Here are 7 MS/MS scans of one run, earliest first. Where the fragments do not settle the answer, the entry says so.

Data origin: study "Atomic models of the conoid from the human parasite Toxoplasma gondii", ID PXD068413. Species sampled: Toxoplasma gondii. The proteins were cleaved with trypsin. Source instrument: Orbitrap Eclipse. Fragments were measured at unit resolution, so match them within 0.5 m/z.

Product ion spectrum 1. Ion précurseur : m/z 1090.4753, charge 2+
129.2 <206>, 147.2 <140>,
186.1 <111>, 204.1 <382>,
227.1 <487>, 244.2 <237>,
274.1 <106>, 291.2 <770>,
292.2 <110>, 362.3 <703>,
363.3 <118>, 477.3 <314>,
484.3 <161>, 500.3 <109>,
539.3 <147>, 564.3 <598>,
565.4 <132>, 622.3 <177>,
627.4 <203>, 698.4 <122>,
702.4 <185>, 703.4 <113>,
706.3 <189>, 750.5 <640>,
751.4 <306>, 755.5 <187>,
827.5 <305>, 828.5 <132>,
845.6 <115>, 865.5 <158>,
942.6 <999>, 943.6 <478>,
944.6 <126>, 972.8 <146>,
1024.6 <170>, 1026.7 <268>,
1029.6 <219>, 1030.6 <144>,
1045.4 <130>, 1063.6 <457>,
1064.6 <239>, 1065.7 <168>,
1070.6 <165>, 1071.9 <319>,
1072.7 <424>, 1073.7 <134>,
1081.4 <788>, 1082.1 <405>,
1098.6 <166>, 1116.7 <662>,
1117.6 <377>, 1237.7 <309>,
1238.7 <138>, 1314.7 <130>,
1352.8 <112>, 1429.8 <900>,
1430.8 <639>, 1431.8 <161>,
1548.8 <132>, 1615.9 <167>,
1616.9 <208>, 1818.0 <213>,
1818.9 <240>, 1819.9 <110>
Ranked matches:
1) SRPNATAEDSSPTDGESDASGK selected as M+1, probability 0.99
Elemental formula: C84H135N27O41; Protein match: Toxolysin TLN4 (TLN4, S8GMZ4); Location: 489-510; Measured neutral mass: 2178.936 Da (M+1 peak); Stretches of unproven order: S1-R2, P3-T6, P12-T13, G15-E16
Assigned peaks: 942.6 = b_9, 1429.8 = b_14, 1081.4 = precursor-H2O²⁺, 291.2 = y_3, 362.3 = y_4, 1116.7 = b_11, 750.5 = y_8, 1430.8 = b_14 isotope, 564.3 = y_6, 227.1 = b_2-NH3, 943.6 = b_9 isotope, 1063.6 = y_11, 204.1 = y_2, 1117.6 = b_11 isotope, 477.3 = y_5, 1237.7 = y_13, 751.4 = y_8 isotope, 827.5 = b_8, 1818.9 = b_18 isotope, 1064.6 = y_11 isotope, 244.2 = b_2, 1029.6 = b_10, 1818.0 = b_18, 1616.9 = b_16 isotope, 129.2 = y_1-H2O, 627.4 = b_6, 1615.9 = b_16, 1098.6 = b_11-H2O, 865.5 = y_9, 1030.6 = b_10 isotope, 147.2 = y_1, 1238.7 = y_13 isotope, 828.5 = b_8 isotope, 565.4 = y_6 isotope, 1314.7 = b_13, 698.4 = b_7, 363.3 = y_4 isotope, 1352.8 = y_14

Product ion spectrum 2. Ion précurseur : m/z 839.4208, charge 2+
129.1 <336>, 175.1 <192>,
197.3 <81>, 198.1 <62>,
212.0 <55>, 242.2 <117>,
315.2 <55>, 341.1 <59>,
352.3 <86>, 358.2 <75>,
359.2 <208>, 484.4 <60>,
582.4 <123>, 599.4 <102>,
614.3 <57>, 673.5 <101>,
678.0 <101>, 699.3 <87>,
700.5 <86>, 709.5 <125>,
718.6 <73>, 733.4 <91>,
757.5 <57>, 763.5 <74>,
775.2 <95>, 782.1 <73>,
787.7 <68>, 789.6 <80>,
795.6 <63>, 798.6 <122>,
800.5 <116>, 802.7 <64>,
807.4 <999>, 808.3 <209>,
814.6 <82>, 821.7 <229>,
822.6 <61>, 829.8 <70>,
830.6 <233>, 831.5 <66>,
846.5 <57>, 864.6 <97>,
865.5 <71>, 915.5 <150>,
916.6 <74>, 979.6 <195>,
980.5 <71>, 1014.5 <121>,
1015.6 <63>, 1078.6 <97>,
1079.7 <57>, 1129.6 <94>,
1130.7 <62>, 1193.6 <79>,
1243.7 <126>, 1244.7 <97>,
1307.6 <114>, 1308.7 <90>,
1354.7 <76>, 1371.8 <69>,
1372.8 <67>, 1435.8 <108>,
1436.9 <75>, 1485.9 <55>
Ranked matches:
1) KIQNDVDTM[+15.9949]AADALR selected as M+1, probability 0.99
Elemental formula: C68H117N21O26S; Measured neutral mass: 1676.827 Da (M+1 peak); Stretches of unproven order: M9-D12, A13-L14
Assigned peaks: 359.2 = y_3, 979.6 = y_9, 175.1 = y_1, 709.5 = y_13-H2O²⁺, 582.4 = b_5-NH3, 242.2 = b_2, 1307.6 = y_12, 1435.8 = y_13, 599.4 = b_5, 864.6 = y_8, 1078.6 = y_10, 775.2 = y_14²⁺, 1308.7 = y_12 isotope, 352.3 = b_3-H2O, 1193.6 = y_11, 1436.9 = y_13 isotope, 763.5 = y_7, 718.6 = y_13²⁺, 980.5 = y_9 isotope, 1371.8 = b_13-H2O, 795.6 = b_7-H2O, 484.4 = b_4, 341.1 = y_3-H2O, 846.5 = y_8-H2O, 1079.7 = y_10 isotope, 1485.9 = b_14-NH3

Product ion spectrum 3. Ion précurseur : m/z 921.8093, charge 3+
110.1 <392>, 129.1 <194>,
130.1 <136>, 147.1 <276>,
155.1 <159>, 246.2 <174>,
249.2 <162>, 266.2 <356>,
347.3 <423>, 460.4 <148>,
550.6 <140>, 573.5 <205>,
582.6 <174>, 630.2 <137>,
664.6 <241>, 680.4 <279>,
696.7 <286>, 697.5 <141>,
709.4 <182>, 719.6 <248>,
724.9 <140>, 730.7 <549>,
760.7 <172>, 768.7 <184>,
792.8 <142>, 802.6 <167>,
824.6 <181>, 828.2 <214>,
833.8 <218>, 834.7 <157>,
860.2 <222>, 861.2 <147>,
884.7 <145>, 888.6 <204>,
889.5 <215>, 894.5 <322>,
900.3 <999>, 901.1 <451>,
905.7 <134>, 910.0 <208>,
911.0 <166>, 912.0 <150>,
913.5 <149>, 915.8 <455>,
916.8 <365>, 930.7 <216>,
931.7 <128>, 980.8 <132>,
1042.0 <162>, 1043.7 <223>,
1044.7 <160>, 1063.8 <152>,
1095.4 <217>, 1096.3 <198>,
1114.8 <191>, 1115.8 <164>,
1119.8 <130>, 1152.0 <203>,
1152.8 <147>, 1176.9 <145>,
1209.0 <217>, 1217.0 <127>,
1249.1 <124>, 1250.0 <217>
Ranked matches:
1) HQNKGDHAM[+15.9949]KLDQQALQNDLITVK selected as M+2, probability 0.90
Elemental formula: C116H193N37O39S; Protein match: Uncharacterized protein (TGME49_258090, S8GBZ2); Location: 644-667; Measured neutral mass: 2762.406 Da (M+2 peak); Stretches of unproven order: H1-Q2, N3-D6, H7-A8, M9-K10, L11-D12, N18-D19
Assigned peaks: 730.7 = b_19³⁺, 347.3 = y_3, 110.1 = H immonium, 266.2 = b_2, 696.7 = b_12²⁺, 680.4 = b_6, 147.1 = y_1, 1043.7 = y_9, 860.2 = b_15²⁺, 1095.4 = b_19²⁺, 930.7 = y_8, 573.5 = y_5, 888.6 = b_8, 129.1 = y_1-H2O, 1114.8 = y_10, 824.6 = b_14²⁺, 246.2 = y_2, 582.6 = b_10²⁺, 760.7 = b_13²⁺, 802.6 = y_7, 1115.8 = y_10 isotope, 249.2 = b_2-NH3, 1044.7 = y_9 isotope, 460.4 = y_4, 980.8 = b_17²⁺, 931.7 = y_8 isotope

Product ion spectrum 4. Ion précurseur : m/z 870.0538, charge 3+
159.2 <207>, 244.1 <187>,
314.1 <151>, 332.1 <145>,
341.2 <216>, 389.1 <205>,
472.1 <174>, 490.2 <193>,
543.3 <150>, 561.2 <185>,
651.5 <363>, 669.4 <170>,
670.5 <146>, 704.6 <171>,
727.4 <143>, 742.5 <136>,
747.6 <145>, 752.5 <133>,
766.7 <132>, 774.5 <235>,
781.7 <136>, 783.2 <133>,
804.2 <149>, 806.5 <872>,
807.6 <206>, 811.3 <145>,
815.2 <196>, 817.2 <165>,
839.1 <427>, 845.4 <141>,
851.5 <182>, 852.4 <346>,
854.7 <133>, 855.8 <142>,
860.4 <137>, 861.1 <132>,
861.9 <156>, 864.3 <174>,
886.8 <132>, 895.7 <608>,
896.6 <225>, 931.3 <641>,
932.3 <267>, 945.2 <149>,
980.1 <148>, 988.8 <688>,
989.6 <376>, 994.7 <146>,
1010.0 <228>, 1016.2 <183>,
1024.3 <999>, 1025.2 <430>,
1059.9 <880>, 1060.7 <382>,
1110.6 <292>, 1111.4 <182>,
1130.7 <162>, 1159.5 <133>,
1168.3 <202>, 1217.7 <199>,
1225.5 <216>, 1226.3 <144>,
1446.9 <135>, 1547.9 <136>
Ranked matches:
1) ASDDTAADALETNDSSDNYGPRPPK selected as M+1, probability 0.95
Elemental formula: C106H163N31O46; Protein match: Transmembrane protein (TGME49_237230, S8G4M3); Location: 27-51; Measured neutral mass: 2607.140 Da (M+1 peak); Stretches of unproven order: A1-S2, D8-A9, N13-D14, D17-Y19, G20-R22, P24-K25
Assigned peaks: 1024.3 = y_19²⁺, 1059.9 = y_20²⁺, 988.8 = y_18²⁺, 931.3 = y_17²⁺ or b_10, 895.7 = y_16²⁺, 839.1 = y_15²⁺, 651.5 = y_6, 774.5 = y_14²⁺, 1225.5 = y_23²⁺, 341.2 = y_3, 159.2 = b_2, 389.1 = b_4, 1217.7 = y_11, 490.2 = b_5, 244.1 = y_2, 561.2 = b_6, 472.1 = b_5-H2O, 817.2 = y_23³⁺, 1130.7 = y_10, 543.3 = b_6-H2O, 1547.9 = y_14, 1446.9 = y_13, 783.2 = b_16²⁺

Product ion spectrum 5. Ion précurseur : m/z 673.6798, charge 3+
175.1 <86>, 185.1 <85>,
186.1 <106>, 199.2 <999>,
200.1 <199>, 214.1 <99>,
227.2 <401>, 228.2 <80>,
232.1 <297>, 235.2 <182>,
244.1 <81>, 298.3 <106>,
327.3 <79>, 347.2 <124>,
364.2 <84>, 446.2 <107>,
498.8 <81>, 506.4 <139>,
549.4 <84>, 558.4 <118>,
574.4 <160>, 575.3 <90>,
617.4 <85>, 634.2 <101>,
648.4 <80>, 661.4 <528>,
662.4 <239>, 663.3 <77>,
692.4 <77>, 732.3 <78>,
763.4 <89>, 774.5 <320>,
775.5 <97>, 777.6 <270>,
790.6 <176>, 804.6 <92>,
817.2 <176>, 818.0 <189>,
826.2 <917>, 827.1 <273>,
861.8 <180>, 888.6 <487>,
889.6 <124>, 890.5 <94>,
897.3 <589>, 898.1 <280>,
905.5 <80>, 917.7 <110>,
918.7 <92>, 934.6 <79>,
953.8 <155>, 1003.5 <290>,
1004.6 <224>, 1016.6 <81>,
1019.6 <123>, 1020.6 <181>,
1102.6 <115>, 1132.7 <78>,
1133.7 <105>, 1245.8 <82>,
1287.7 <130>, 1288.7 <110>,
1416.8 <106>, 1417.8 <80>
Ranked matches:
1) LIAAPHEGQVN[+0.9840]NLSQVDGR, probability 0.50
2) LIAAPHEGQVNN[+0.9840]LSQVDGR, probability 0.45
The fragments leave the site open.
Protein match: Uncharacterized protein (TGME49_235380, S8EZW4); Location: 151-169; Measured neutral mass: 2018.018 Da
Assigned peaks under the best match: 199.2 = a_2, 826.2 = y_15²⁺, 897.3 = y_17²⁺, 661.4 = y_6, 888.6 = y_8, 227.2 = b_2, 774.5 = y_7, 232.1 = y_2, 1003.5 = y_9, 777.6 = y_14²⁺, 662.4 = y_6 isotope, 1004.6 = y_9 isotope, 861.8 = y_16²⁺, 574.4 = y_5, 953.8 = y_18²⁺, 1287.7 = y_12, 889.6 = y_8 isotope, 347.2 = y_3, 1102.6 = y_10, 917.7 = b_9, 1288.7 = y_12 isotope, 446.2 = y_4, 298.3 = b_3, 1416.8 = y_13, 214.1 = y_2-H2O, 775.5 = y_7 isotope, 175.1 = y_1, 1245.8 = b_12, 1016.6 = b_10, 1417.8 = y_13 isotope, 732.3 = b_7

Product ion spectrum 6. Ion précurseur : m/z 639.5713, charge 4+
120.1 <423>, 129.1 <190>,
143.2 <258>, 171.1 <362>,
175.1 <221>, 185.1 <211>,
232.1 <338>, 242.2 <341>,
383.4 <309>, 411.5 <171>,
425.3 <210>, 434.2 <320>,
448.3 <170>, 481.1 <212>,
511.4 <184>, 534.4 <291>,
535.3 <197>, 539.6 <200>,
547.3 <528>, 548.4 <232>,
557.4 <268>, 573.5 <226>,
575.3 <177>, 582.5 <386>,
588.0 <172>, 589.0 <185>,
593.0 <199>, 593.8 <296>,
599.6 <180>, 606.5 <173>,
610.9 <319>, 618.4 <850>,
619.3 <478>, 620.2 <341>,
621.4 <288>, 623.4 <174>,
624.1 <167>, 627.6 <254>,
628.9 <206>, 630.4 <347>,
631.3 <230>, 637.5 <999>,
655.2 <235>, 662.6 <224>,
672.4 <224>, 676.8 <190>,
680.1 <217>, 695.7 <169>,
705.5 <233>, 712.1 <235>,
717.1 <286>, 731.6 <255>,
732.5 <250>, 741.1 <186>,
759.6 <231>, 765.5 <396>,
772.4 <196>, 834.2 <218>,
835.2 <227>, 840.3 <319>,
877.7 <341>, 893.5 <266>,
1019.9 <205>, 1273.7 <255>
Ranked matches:
1) GLAFQGNLSGAGHAPPGEAGPEGHLGR selected as M+1, probability 0.98
Elemental formula: C110H168N36O35; Protein match: RRM domain-containing protein (TGME49_206670, S8F8N1); Location: 1323-1349; Measured neutral mass: 2554.256 Da (M+1 peak); Stretches of unproven order: G1-L2, F4-Q5, G6-L8, G10-A14, P16-E18, A19-G20, P21-L25
Assigned peaks: 637.5 = y_13²⁺, 120.1 = F immonium, 765.5 = y_7, 171.1 = b_2, 242.2 = b_3, 877.7 = y_19²⁺, 232.1 = y_2, 383.4 = y_7²⁺, 557.4 = b_6-NH3, 893.5 = y_9, 143.2 = a_2, 1273.7 = y_13, 175.1 = y_1, 834.2 = y_18²⁺, 425.3 = y_13³⁺, 1019.9 = y_22²⁺, 589.0 = y_12²⁺

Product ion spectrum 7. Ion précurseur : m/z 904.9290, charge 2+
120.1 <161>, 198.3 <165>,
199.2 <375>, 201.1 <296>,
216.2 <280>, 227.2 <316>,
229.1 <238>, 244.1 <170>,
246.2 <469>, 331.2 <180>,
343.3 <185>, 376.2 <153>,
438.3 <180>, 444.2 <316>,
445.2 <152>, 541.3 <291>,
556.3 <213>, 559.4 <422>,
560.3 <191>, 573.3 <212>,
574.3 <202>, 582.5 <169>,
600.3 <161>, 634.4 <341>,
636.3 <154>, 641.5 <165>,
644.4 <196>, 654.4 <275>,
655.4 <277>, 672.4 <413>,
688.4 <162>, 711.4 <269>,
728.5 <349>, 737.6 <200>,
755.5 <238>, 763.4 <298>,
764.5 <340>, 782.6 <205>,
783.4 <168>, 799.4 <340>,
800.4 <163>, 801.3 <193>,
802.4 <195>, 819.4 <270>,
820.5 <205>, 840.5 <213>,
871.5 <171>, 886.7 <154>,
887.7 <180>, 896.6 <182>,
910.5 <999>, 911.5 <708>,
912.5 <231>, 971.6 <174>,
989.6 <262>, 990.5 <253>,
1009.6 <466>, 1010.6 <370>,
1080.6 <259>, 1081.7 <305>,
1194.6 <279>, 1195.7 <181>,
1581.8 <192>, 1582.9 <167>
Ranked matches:
1) LLSGDQNAVFESGEDAR selected as M+1, probability 0.99
Elemental formula: C75H118N22O30; Protein match: Transmembrane protein (TGME49_250040, A0A125YMP7); Location: 173-189; Measured neutral mass: 1807.843 Da (M+1 peak); Stretches of unproven order: S3-Q6, S12-D15, A16-R17
Assigned peaks: 910.5 = y_8, 911.5 = y_8 isotope, 246.2 = y_2, 1009.6 = y_9, 199.2 = a_2, 1010.6 = y_9 isotope, 728.5 = b_7, 634.4 = y_6, 799.4 = b_8, 227.2 = b_2, 763.4 = y_7, 1194.6 = y_11, 711.4 = b_7-NH3, 1080.6 = y_10, 229.1 = y_2-NH3, 782.6 = y_15-H2O²⁺ or b_8-NH3, 1581.8 = y_15, 343.3 = a_4 or y_3-H2O, 1195.7 = y_11 isotope, 1582.9 = y_15 isotope, 800.4 = b_8 isotope, 120.1 = F immonium